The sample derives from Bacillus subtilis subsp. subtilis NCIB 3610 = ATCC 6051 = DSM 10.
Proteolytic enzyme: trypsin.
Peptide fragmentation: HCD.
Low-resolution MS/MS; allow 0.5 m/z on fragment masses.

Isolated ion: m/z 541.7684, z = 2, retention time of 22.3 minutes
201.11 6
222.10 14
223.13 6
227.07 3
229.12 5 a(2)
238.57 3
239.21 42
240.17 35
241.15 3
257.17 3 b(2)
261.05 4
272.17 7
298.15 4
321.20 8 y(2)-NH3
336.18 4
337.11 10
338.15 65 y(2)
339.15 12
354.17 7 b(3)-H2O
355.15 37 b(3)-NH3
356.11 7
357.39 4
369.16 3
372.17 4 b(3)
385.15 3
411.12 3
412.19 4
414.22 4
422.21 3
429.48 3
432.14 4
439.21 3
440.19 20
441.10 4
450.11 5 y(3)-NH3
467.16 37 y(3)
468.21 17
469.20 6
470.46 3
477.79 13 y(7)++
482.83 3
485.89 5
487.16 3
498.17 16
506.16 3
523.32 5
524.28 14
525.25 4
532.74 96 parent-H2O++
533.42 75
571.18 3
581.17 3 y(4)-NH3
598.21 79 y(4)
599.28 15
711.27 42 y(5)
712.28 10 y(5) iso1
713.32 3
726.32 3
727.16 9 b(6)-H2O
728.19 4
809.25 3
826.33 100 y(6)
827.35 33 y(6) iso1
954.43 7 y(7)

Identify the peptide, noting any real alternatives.
QKDIMEYR (confident)

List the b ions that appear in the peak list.
b2 and b3.

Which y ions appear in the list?
y2, y3, y4, y5, y6 and y7.

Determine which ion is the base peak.
The peak at m/z 826.33 comes from y(6), that is, the last 6 residues (DIMEYR), charge 1+.